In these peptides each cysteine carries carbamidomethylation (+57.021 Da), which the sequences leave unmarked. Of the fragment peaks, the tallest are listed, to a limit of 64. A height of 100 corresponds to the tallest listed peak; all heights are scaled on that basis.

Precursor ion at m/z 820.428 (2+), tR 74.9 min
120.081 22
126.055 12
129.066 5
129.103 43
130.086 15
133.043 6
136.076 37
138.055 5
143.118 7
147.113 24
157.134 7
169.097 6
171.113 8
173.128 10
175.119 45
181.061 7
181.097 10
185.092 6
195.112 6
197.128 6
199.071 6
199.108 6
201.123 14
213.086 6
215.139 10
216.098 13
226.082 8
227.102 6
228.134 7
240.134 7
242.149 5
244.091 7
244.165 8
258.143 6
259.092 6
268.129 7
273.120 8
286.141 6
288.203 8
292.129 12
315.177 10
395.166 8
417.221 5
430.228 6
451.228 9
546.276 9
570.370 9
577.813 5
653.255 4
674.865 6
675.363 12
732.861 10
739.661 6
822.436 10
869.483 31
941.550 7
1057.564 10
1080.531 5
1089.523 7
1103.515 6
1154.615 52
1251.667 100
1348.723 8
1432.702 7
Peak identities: 175.12: y1 +R | 417.22: y3 +QN | 869.48: y7 | 1057.56: y9 +ST | 1154.62: y10 +P | 577.81: y10++ | 1251.67: y11 +P | 1348.72: y12 +P | 674.87: y12++ | 292.13: b2 +YQ | 268.13: int(PST-H2O) | 286.14: int(PST) | 136.08: imm(Y)
Candidate: YQPPPSTPILEQNR
Certainty: 99%
Not ruled out: none found
Modified residues: none
Formula: C73H114N20O23
Calculated mass: 1638.8366 Da
Backbone bonds with an ion: 7 of 13
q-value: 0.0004
Protein match: C2H2-type domain-containing protein (A0A5K4F0M7)
Location: 116-129
Protein's organism: Schistosoma mansoni
Measured neutral mass: 1638.841 Da

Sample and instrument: Species of origin: Schistosoma mansoni. Experimental condition: material: male posterior third (back end); time: adult, 45 days after mouse infection; sex: male. Enzyme used for proteolysis: trypsin.